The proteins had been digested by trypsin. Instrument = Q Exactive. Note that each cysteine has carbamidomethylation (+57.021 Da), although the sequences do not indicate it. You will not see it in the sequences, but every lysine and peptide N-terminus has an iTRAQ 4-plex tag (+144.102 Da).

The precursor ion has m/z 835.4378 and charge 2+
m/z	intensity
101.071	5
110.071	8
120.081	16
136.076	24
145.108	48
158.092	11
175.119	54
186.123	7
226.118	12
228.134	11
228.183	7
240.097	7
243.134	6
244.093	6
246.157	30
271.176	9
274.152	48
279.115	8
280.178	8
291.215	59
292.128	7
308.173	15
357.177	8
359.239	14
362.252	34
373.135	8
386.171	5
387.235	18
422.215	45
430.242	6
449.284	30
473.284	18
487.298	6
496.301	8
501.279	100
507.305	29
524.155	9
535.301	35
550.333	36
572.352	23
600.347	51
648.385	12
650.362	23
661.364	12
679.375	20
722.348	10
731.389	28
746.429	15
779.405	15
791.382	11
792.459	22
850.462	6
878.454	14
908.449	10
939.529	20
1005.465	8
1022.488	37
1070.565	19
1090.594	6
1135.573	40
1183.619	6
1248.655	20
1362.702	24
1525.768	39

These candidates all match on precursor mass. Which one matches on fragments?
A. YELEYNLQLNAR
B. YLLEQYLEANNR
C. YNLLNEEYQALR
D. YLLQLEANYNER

C - YNLLNEEYQALR. Matched b and y ion counts: 5 for A, 3 for B, 14 for C and 3 for D.

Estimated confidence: 99%
Annotation:
| m/z | ion |
|---|---|
| 101.07 | imm Q |
| 136.08 | imm Y |
| 145.11 | cleaved tag |
| 158.09 | y1-NH3 |
| 175.12 | y1 |
| 271.18 | y2-NH3 |
| 280.18 | a1 |
| 308.17 | b1 |
| 357.18 | int LNE |
| 359.24 | y3 |
| 373.14 | int NEE |
| 422.22 | b2 |
| 487.30 | y4 |
| 507.31 | a3 |
| 535.30 | b3 |
| 648.39 | b4 |
| 650.36 | y5 |
| 779.41 | y6 |
| 908.45 | y7 |
| 1005.47 | y8-NH3 |
| 1022.49 | y8 |
| 1135.57 | y9 |
| 1248.66 | y10 |
| 1362.70 | y11 |